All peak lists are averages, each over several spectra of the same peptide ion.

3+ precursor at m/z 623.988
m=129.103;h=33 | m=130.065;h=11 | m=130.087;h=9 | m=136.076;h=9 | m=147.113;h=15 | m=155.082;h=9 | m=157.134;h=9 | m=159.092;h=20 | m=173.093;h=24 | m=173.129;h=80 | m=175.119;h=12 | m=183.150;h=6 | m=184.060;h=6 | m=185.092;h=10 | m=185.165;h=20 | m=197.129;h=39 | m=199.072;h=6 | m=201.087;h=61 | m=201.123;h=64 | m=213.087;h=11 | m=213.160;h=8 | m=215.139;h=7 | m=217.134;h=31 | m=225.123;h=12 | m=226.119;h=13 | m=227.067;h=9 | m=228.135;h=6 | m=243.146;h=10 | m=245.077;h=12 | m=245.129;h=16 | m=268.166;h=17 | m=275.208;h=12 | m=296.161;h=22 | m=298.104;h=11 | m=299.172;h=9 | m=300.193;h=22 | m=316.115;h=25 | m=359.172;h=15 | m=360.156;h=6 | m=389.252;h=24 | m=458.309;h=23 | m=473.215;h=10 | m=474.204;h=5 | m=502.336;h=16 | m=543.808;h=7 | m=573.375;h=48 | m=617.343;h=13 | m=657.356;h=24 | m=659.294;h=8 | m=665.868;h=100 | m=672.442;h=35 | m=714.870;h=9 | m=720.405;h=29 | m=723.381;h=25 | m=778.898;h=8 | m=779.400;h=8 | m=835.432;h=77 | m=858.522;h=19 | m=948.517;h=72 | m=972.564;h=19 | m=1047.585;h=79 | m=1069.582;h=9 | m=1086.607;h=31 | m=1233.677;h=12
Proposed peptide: Q(-17.03)LAEDPFNNWVALNKK
Match confidence: 0.99
Modifications: cyclisation to pyroglutamate on Q1
Elemental formula: C86H128N22O25
Calculated monoisotopic mass: 1868.9421 Da
Explained intensity: 47%
Backbone bonds with an ion: 14 of 15
From protein: Small ribosomal subunit protein bS1 (rpsA, P0AG67)
Location: 435-450
Species: Escherichia coli
Residues whose order the peaks leave open: Q1-L2
Assigned peaks: 129.103 y1-H2O, 130.087 y1-NH3, 147.113 y1, 159.092 imm. W, 197.129 a2, 225.123 b2, 268.166 a3, 275.208 y2, 296.161 b3, 298.104 int(AED-H2O), 299.172 int(ALN), 316.115 int(AED), 359.172 int(PFN), 360.156 int(DPF), 389.252 y3, 473.215 int(PFNN), 474.204 int(DPFN), 502.336 y4, 543.808 y9++, 573.375 y5, 617.343 y10++, 657.356 y11-NH3++, 659.294 int(PFNNW), 665.868 y11++, 672.442 y6, 714.870 y12-NH3++, 723.381 y12++, 778.898 y13-H2O++, 779.400 y13-H2O++ M+1, 858.522 y7, 972.564 y8, 1069.582 y9-NH3, 1086.607 y9, 1233.677 y10

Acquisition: The sample originates from Escherichia coli. Fragmentation type: HCD.